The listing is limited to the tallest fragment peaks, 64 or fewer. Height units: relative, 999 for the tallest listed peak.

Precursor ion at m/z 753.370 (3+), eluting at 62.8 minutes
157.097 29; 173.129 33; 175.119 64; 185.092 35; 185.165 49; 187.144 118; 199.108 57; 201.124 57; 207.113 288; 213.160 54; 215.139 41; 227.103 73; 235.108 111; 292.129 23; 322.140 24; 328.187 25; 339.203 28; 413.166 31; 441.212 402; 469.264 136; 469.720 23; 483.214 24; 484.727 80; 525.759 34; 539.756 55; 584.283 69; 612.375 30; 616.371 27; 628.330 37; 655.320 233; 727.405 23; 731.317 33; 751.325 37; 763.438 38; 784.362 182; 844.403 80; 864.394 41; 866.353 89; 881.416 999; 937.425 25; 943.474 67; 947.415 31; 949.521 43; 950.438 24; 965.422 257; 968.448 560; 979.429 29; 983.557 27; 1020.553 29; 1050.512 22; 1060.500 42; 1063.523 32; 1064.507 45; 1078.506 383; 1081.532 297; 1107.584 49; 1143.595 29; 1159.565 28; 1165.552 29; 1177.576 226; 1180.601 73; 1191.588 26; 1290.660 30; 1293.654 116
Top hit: SFSEDGKDVLVLSPEADFFR (99%)
Modified residues: none
Molecular formula: C102H152N24O34
Monoisotopic mass: 2257.0903 Da
Intensity explained: 82%
Backbone bonds with an ion: 13 of 19
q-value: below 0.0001
Source protein: Protein HflC (hflC, A0A6L9JP40)
Stretches of unproven order: S1-F2, E4-K7, D17-F19
Interpreted peaks:
157.097 29 [internal-SP-CO]; 173.129 33 [internal-LS-CO]; 175.119 64 [y1]; 185.092 35 [internal-SP]; 185.165 49 [internal-VL-CO]; 187.144 118 [?]; 199.108 57 [internal-PE-CO]; 201.124 57 [internal-LS]; 207.113 288 [a2]; 213.160 54 [internal-VL]; 215.139 41 [?]; 227.103 73 [internal-PE]; 235.108 111 [b2]; 292.129 23 [?]; 322.140 24 [b3]; 328.187 25 [internal-DVL]; 339.203 28 [?]; 413.166 31 [internal-PEAD]; 441.212 402 [y7²⁺]; 469.264 136 [?]; 469.720 23 [?]; 483.214 24 [b9²⁺]; 484.727 80 [y8²⁺]; 525.759 34 [?]; 539.756 55 [b10²⁺]; 584.283 69 [y4]; 612.375 30 [?]; 616.371 27 [?]; 628.330 37 [?]; 655.320 233 [y5]; 727.405 23 [?]; 731.317 33 [?]; 751.325 37 [b7]; 763.438 38 [?]; 784.362 182 [y6]; 844.403 80 [?]; 864.394 41 [y7-NH3]; 866.353 89 [b8]; 881.416 999 [y7]; 937.425 25 [a9]; 943.474 67 [?]; 947.415 31 [b9-H2O]; 949.521 43 [?]; 950.438 24 [y8-H2O]; 965.422 257 [b9]; 968.448 560 [y8]; 979.429 29 [?]; 983.557 27 [?]; 1020.553 29 [?]; 1050.512 22 [a10]; 1060.500 42 [b10-H2O]; 1063.523 32 [y9-H2O]; 1064.507 45 [y9-NH3]; 1078.506 383 [b10]; 1081.532 297 [y9]; 1107.584 49 [?]; 1143.595 29 [?]; 1159.565 28 [b11-H2O]; 1165.552 29 [?]; 1177.576 226 [b11]; 1180.601 73 [y10]; 1191.588 26 [?]; 1290.660 30 [b12]; 1293.654 116 [?]

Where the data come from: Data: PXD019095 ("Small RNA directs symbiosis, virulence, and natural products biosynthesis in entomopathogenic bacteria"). Organism: Photorhabdus laumondii. Enzyme: trypsin. Mass spectrometer: Q Exactive.